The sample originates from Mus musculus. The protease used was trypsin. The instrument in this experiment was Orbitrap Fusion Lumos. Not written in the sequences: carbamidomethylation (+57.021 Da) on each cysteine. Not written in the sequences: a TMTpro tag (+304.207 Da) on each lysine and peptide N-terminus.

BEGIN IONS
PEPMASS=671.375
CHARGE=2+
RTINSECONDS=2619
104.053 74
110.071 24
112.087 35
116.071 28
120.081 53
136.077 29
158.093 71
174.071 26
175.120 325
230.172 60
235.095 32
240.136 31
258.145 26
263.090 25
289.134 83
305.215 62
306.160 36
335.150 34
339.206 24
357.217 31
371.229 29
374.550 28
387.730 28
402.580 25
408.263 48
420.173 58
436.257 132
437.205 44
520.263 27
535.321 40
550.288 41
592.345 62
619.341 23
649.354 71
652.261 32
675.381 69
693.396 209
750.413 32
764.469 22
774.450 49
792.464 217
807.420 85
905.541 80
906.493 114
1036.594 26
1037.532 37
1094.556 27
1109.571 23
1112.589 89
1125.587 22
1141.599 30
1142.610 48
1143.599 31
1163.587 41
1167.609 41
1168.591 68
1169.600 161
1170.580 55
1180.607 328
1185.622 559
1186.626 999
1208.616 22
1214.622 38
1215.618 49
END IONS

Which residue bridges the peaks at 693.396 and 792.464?
The interval measures 99.068 and matches valine (V), residue mass 99.068.

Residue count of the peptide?
Its length is 9 residues.

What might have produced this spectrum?
MVGTVIMMR, 99%

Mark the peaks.
175.120: y1 | 792.464: b5 | 693.396: b4 | 436.257: b1 | 906.493: y8 | 807.420: y7 | 289.134: y2-NH3 | 905.541: b6 | 104.053: immonium M | 649.354: y5 | 158.093: y1-NH3 | 675.381: b4-H2O | 305.215: cleaved tag | 592.345: b3 | 420.173: y3-NH3 | 774.450: b5-H2O | 408.263: a1 | 437.205: y3 | 550.288: y4 | 1167.609: b8 | 535.321: b2 | 306.160: y2 | 112.087: immonium R-NH3 | 750.413: y6 | 357.217: VGTV internal | 240.136: VGT-H2O internal | 371.229: GTVI internal | 1036.594: b7 | 258.145: VGT internal | 764.469: a5

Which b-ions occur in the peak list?
b1, b2, b3, b4, b5, b6, b7 and b8.